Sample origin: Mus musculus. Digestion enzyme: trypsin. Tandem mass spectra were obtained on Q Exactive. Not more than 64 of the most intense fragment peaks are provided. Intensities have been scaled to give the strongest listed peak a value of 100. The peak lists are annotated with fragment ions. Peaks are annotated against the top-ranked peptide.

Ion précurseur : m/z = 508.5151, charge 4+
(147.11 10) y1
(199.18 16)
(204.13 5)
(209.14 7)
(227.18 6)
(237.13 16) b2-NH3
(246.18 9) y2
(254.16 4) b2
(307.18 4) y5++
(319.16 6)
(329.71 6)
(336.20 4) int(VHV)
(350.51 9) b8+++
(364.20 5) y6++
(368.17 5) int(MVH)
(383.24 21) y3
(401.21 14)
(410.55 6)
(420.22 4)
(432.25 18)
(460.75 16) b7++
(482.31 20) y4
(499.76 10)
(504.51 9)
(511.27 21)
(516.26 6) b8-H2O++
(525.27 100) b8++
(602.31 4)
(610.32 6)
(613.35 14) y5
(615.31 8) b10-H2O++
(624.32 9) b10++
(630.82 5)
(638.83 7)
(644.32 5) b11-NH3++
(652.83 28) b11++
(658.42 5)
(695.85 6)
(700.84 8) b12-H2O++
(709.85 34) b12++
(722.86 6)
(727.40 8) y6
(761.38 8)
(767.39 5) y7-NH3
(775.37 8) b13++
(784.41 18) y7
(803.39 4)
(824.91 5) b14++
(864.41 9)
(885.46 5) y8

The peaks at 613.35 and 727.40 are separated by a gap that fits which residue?
Here the gap is 114.05, a match for asparagine (N) with its residue mass of 114.04.

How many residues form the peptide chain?
17 amino acid residues.

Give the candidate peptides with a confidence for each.
RPHRPFEEPTGNMVHVK
Confidence: near certain, 99%
Other possibilities: none

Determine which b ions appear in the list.
b2, b7, b8, b10, b11, b12, b13 and b14.

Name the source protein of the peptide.
Transmembrane protein 240 (Tmem240, B2RWJ3), residues 143 to 159.

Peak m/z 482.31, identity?
Assignment for m/z 482.31: y4, i.e. the last 4 residues (VHVK), charge 1+.

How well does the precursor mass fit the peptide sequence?
Since the calculated m/z is 508.5140, the error works out to +2.2 ppm.